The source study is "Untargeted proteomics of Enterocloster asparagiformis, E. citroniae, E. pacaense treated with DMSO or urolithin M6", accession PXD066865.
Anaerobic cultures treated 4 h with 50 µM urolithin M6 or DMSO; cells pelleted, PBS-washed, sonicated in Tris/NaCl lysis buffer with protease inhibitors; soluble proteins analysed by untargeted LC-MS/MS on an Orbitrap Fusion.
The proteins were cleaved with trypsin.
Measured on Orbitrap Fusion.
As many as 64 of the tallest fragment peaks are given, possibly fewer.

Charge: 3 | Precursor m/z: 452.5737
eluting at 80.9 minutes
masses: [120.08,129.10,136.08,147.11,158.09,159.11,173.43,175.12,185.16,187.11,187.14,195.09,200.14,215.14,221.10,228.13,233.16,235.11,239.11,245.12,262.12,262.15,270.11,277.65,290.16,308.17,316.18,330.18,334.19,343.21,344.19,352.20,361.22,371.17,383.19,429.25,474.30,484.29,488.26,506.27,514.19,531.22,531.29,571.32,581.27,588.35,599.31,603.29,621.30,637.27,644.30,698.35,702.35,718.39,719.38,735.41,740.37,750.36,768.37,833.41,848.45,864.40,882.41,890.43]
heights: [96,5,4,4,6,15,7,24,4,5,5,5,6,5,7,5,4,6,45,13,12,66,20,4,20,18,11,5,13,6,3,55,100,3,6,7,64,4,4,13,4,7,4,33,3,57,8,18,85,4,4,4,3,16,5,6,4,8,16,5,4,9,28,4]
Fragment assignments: 120.08 -> immonium F | 158.09 -> y1-NH3 | 159.11 -> internal VS-CO | 175.12 -> y1 | 187.11 -> internal VS | 187.14 -> internal TI-CO | 200.14 -> internal NL-CO | 215.14 -> internal TI | 221.10 -> b2-H2O | 228.13 -> internal NL | 239.11 -> b2 | 245.12 -> y2-NH3 | 262.12 -> internal FN | 262.15 -> y2 | 270.11 -> internal PGD | 334.19 -> b3-H2O | 343.21 -> y3-H2O | 344.19 -> y3-NH3 | 352.20 -> b3 | 361.22 -> y3 | 383.19 -> internal IPGD | 474.30 -> y4 | 488.26 -> b5-H2O | 506.27 -> b5 | 531.22 -> internal PGDFN | 571.32 -> y5-NH3 | 588.35 -> y5 | 603.29 -> b6-H2O | 621.30 -> b6 | 644.30 -> internal PGDFNL | 718.39 -> y6-NH3 | 735.41 -> y6 | 740.37 -> a7 | 750.36 -> b7-H2O | 768.37 -> b7 | 833.41 -> y7-NH3 | 864.40 -> b8-H2O | 882.41 -> b8 | 890.43 -> y8-NH3
Best candidate: HTIPGDFNLVSR
Probability correct: 99%
Alternative assignments: none
Precursor error: -0.1 ppm; Protein match: 2-dehydro-3-deoxygluconokinase (ABID13_001087, A0A3E2VLF0); Location: 315-326; Protein's organism: Enterocloster citroniae; Neutral mass: 1354.699 Da; Residues the ladder does not order: H1-T2, P4-G5